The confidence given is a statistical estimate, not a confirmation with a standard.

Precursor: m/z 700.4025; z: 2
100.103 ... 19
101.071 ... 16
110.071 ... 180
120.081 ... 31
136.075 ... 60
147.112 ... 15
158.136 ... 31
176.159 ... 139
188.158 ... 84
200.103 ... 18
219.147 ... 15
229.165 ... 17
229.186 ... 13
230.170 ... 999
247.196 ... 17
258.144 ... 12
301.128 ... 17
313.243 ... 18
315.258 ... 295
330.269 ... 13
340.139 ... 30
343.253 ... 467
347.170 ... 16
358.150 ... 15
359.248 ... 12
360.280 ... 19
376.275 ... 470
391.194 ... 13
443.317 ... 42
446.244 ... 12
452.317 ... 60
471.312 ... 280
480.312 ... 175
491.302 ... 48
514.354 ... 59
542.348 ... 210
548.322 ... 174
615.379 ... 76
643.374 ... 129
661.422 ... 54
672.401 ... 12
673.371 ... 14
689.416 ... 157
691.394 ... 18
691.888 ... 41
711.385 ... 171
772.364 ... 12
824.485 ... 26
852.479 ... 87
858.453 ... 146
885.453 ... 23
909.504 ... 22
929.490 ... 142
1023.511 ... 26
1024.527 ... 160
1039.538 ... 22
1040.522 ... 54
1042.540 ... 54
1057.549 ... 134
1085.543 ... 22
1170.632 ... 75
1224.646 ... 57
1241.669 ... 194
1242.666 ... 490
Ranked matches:
1. [TMT6plex]-LQAFYGDK[TMT6plex] [99%]
Modified residues: a TMT 6/10/11-plex tag on the N-terminus and a TMT 6/10/11-plex tag on K8
Formula: C60[13C]8H104N12[15N]2O17
Precursor error: -0.6 ppm
Matched intensity: 68%
Source protein: Dedicator of cytokinesis protein 7 (NEMVEDRAFT_v1g241086, A7RW14)
Position in protein: 1841-1848
Organism: Nematostella vectensis
Precursor neutral mass: 1398.790 Da
Residues whose order the peaks leave open: none
Ion assignments: 101.07 (imm Q); 120.08 (imm F); 136.08 (imm Y); 200.10 (internal-QA); 230.17 (intact tag); 315.26 (a1); 343.25 (b1); 347.17 (internal-QAF); 359.25 (y1-NH3); 376.28 (y1); 443.32 (a2); 471.31 (b2); 491.30 (y2); 514.35 (a3); 542.35 (b3); 548.32 (y3); 661.42 (a4); 689.42 (b4); 691.39 (prec-H2O^2); 691.89 (prec-NH3^2); 711.39 (y4); 824.49 (a5); 852.48 (b5); 858.45 (y5); 909.50 (b6); 929.49 (y6); 1024.53 (b7); 1039.54 (y7-H2O); 1040.52 (y7-NH3); 1057.55 (y7)

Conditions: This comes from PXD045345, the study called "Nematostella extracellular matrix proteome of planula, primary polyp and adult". Sample origin: Nematostella vectensis. Sample conditions: material: decellularized mesoglea (extracellular matrix). Enzymatic digestion was performed using trypsin. Spectrometer: Q Exactive.